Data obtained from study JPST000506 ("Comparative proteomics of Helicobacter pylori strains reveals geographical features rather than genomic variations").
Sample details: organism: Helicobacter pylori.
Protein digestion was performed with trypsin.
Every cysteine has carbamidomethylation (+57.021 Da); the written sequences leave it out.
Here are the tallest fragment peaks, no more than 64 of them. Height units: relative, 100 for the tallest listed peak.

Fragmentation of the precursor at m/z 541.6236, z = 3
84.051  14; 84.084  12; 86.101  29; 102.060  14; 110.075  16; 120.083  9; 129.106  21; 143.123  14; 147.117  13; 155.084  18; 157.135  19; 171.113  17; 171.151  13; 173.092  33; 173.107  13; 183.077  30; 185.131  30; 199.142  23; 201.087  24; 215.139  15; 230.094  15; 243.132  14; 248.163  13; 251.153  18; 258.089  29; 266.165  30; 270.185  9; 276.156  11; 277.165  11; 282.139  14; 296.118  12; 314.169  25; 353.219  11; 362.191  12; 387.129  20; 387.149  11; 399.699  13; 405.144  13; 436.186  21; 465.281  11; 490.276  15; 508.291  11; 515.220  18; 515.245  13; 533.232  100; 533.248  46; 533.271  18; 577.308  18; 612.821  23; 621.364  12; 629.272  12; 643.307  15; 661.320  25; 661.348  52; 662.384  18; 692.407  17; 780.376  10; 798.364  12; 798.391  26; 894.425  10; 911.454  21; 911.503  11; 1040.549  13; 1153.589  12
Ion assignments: {"y2": 276.156, "y3": 436.186, "y4": 533.232, "y6": 798.391, "y6++": 399.699, "y9": 1153.589, "y9++": 577.308, "y10++": 612.821, "b2": 201.087, "y4-H2O": 515.220, "y6-H2O": 780.376, "b2-H2O": 183.077, "b3-H2O": 282.139, "a2": 173.092, "internal-ALE": 314.169}
Peptide candidates:
1) EAVVALELHKPCEK - very high, 99%
Modifications: only the fixed ones
Monoisotopic mass: 1621.8498 Da
Mass error: -0.5 ppm
Bonds covered: 7 of 13
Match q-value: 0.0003
Precursor neutral mass: 1621.849 Da
Order not shown by the fragments: E1-A2, L6-L8, H9-K10, E13-K14